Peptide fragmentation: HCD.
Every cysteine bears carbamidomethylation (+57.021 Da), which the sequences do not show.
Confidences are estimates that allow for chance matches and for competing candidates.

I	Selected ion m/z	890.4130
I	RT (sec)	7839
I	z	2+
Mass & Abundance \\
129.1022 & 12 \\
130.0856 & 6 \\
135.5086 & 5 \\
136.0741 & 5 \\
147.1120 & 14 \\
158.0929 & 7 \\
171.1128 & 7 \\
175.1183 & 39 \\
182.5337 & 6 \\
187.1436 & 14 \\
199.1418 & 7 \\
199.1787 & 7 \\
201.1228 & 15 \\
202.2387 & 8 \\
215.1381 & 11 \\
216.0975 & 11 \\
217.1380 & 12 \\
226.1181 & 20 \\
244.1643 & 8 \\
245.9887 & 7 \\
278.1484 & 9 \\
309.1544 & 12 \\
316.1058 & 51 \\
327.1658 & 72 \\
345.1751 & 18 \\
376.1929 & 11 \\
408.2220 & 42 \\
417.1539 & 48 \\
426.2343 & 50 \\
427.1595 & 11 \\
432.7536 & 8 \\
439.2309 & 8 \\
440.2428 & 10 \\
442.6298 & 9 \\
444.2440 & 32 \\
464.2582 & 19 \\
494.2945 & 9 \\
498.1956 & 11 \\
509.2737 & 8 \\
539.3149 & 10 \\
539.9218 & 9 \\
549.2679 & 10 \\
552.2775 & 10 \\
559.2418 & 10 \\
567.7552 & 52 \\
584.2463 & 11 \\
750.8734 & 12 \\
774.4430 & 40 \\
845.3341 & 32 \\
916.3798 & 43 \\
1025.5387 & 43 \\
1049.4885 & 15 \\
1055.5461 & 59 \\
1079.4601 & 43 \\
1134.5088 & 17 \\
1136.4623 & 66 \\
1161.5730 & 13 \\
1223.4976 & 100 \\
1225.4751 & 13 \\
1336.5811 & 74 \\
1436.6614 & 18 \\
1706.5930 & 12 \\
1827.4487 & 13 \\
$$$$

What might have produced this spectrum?
GSVTVLSGYAADEITHC
Confidence: confident, 99%

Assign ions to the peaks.
Y immonium at 136.07; IT-CO internal at 187.14; VT internal at 201.12; IT internal at 215.14; b3-H2O at 226.12; y2 at 316.11; b4-H2O at 327.17; b4 at 345.18; y3 at 417.15; b5-H2O at 426.23; b5 at 444.24; b6-H2O at 539.31; y7 at 845.33; y8 at 916.38; y10 at 1136.46; y11 at 1223.50; y12 at 1336.58

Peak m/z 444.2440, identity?
At m/z 444.2440 the ion is b5, which denotes the first 5 residues (GSVTV), charge 1+.

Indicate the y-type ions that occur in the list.
y2, y3, y7, y8, y10, y11 and y12.